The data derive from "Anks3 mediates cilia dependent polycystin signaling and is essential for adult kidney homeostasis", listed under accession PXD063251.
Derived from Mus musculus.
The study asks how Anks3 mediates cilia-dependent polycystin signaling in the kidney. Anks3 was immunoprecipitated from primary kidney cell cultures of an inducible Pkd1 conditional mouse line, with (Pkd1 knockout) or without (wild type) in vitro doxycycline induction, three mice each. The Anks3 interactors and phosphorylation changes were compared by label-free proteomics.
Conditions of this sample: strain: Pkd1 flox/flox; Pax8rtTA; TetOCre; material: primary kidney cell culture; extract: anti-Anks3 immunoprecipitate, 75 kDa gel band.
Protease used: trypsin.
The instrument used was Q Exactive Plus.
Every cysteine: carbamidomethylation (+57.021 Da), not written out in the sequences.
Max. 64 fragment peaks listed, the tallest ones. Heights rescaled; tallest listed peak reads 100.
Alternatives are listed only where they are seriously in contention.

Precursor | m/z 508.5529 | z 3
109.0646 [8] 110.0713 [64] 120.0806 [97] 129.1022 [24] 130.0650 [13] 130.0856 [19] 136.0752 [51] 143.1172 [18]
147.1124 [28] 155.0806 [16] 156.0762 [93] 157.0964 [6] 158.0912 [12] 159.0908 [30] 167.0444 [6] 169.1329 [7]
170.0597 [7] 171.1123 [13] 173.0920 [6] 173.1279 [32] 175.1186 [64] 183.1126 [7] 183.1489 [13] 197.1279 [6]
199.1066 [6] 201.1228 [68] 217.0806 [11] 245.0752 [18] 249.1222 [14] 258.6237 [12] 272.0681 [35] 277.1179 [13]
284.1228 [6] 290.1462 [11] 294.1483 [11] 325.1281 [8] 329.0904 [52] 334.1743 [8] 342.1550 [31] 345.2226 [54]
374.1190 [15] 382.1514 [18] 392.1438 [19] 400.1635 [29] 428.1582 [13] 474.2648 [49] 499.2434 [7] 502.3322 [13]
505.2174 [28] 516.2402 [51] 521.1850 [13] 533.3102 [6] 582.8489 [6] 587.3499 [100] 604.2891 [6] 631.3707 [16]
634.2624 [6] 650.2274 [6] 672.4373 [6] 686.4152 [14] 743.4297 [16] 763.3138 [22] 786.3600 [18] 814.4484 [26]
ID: FEDEEAQAVYWH
Certainty: very high
Formula: C70H90N16O23 | Bonds covered: 8 of 11 | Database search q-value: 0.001 | Protein match: Threonine--tRNA ligase 1, cytoplasmic (Tars1, Q9D0R2) | Position in protein: 143-154 | Precursor neutral mass: 1522.637 Da | Order taken from the database: F1-E2, A6-A8
Assignments: y1 at 156.08 | y2 at 342.16 | y3 at 505.22 | y4 at 604.29 | b2 at 277.12 | b3 at 392.14 | b4 at 521.19 | b5 at 650.23 | y6-NH3 at 786.36 | a2 at 249.12 | internal AVY at 334.17 | internal EDE at 374.12 | immonium H at 110.07 | immonium F at 120.08 | immonium Y at 136.08 | immonium W at 159.09